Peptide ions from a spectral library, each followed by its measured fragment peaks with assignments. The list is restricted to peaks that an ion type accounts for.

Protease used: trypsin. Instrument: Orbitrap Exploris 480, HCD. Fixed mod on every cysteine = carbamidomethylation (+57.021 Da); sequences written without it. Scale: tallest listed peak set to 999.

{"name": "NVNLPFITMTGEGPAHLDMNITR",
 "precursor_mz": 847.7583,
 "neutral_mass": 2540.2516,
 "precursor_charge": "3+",
 "msms": [[120.081,147,"Imm-F"],[186.124,900,"a2"],[214.119,999,"b2"],[328.161,980,"b3"],[358.212,213,"LPF internal"],[441.247,342,"b4"],[459.260,152,"PFIT internal"],[634.333,342,"y5"],[749.360,196,"y6"],[756.367,166,"y14++"],[862.445,210,"y7"],[872.411,339,"y16++"],[928.953,183,"y17++"],[1002.487,112,"y18++"],[1051.014,645,"y19++"],[1167.592,232,"y10"],[1410.679,319,"y13"],[1511.725,284,"y14"],[1642.766,117,"y15"],[1743.817,159,"y16"]]}
Probability correct: 99%

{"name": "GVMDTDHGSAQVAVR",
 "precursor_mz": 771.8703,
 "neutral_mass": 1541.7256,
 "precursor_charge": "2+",
 "msms": [[110.071,279,"Imm-H"],[129.102,430,"a2"],[157.097,139,"b2"],[175.119,351,"y1"],[247.075,97,"MD internal"],[274.188,56,"y2"],[345.225,128,"y3"],[444.293,85,"y4"],[462.754,361,"y9++"],[463.149,51,"MDTD internal"],[520.266,83,"y10++"],[561.786,82,"y11-H2O++"],[570.792,204,"y11++"],[572.354,79,"y5"],[619.300,60,"y12-H2O++"],[628.304,191,"y12++"],[643.388,114,"y6"],[684.820,56,"b14++"],[693.825,375,"y13++"],[728.303,154,"a7"],[743.360,45,"y14++"],[756.297,125,"b7"],[762.865,249,"precursor-H2O++"],[787.441,999,"y8"],[813.321,57,"b8"],[924.500,488,"y9"],[971.394,39,"b10"],[1039.528,249,"y10"],[1099.447,90,"b11"],[1140.577,188,"y11"],[1198.517,45,"b12"],[1199.520,54,"b12 iso1"],[1255.601,194,"y12"],[1269.554,52,"b13"],[1386.643,96,"y13"]]}
Probability correct: 99%